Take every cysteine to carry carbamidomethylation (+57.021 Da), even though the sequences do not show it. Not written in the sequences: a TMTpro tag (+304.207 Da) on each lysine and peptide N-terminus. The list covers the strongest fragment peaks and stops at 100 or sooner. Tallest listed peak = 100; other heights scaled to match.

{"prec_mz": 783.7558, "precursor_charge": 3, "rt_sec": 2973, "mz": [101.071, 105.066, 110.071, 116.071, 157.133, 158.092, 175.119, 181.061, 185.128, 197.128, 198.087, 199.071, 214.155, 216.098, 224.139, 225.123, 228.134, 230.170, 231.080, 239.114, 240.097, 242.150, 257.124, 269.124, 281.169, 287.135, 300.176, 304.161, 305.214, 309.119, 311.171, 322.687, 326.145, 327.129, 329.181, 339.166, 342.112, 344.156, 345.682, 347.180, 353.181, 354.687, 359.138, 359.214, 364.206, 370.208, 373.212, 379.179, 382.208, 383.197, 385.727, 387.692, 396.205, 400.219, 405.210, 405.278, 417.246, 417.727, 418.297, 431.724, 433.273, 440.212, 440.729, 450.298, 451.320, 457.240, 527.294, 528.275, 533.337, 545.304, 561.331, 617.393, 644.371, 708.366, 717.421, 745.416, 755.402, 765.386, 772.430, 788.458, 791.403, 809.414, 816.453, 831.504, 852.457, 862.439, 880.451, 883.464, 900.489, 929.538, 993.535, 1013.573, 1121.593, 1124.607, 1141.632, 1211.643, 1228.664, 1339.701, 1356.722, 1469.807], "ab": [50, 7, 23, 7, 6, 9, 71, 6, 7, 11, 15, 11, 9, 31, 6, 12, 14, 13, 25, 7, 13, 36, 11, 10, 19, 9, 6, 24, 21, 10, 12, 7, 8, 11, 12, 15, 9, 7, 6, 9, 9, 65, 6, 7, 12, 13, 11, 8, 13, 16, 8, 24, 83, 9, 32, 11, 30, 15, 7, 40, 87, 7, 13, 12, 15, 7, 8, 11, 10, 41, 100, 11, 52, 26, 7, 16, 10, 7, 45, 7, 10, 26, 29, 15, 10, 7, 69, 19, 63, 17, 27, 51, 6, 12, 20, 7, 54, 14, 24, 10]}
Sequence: QQM(ox)TALQSQLQQVQLER
Match confidence: 99%
Lower-ranked matches: none
PTMs: oxidation on M3
Theoretical neutral mass: 2348.2443 Da
Share of listed intensity explained: 66%
Cleavages seen: 16 of 16
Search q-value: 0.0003
Order taken from the database: none
Marked peaks:
101.071	imm(Q)
157.133	internal AL-CO
158.092	y1-NH3
175.119	y1
185.128	internal AL
198.087	internal QS-H2O
214.155	internal LQ-CO
216.098	internal QS
228.134	internal QV
242.150	internal LQ
257.124	internal QQ
287.135	y2-NH3
304.161	y2
305.214	cleaved tag
311.171	internal LQS-H2O
322.687	y5++
326.145	internal QSQ-H2O
329.181	internal LQS
344.156	internal QSQ
370.208	internal QLQ
400.219	y3-NH3
405.278	a1
417.246	y3
433.273	b1
457.240	internal LQSQ
527.294	y4-H2O
528.275	y4-NH3
533.337	a2
545.304	y4
561.331	b2
644.371	y5
708.366	b3
745.416	b4-CH4SO
755.402	y6-NH3
772.430	y6
791.403	b4-H2O
809.414	b4
816.453	b5-CH4SO
852.457	a5
862.439	b5-H2O
880.451	b5
883.464	y7-NH3
900.489	y7
929.538	b6-CH4SO
993.535	b6
1013.573	y8
1121.593	b7
1124.607	y9-NH3
1141.632	y9
1211.643	y10-NH3
1228.664	y10
1339.701	y11-NH3
1356.722	y11
1469.807	y12

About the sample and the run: Sampled organism(s): Homo sapiens. The sample: strain: PC3; fraction: 12. Digest: trypsin. Peptides were fragmented with HCD and the spectra were recorded on Q Exactive.